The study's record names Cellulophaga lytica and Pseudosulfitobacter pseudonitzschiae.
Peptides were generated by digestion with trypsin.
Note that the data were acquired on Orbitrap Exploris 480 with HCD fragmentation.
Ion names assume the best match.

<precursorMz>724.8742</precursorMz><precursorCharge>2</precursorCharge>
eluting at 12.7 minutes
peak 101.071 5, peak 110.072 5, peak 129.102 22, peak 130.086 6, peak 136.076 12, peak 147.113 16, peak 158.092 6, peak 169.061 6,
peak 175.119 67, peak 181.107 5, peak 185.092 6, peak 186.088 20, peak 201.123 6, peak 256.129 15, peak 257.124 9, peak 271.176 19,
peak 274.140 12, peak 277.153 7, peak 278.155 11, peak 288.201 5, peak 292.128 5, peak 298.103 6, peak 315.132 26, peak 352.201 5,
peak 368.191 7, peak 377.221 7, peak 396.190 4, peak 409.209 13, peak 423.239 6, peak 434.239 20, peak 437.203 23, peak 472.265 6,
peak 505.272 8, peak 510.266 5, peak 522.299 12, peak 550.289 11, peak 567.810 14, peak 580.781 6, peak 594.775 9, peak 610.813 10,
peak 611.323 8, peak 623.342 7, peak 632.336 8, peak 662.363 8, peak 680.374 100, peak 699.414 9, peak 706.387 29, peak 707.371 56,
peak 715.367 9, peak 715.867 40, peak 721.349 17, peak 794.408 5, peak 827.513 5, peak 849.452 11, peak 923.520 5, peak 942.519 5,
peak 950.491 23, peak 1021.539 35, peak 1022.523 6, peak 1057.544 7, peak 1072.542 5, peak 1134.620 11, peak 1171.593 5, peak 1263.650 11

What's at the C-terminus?
Lysine, K.

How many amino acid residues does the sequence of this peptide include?
It contains 13 residues.

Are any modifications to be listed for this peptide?
Negative.

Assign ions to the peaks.
  147.11 y1
  278.16 y2
  377.22 y3
  721.35 y6
  849.45 y7
  950.49 y8
  1021.54 y9
  1134.62 y10
  567.81 y10^2
  1263.65 y11
  632.34 y11^2
  186.09 b2
  315.13 b3
  1072.54 b10
  1171.59 b11
  129.10 y1-H2O
  130.09 y1-NH3
  169.06 b2-NH3
  298.10 b3-NH3
  158.09 a2
  715.87 p-H2O^2
  101.07 imm Q

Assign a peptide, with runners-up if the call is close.
GQELATKSQEVMK (prob. 99%)

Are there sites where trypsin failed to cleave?
Missed after K7; count 1.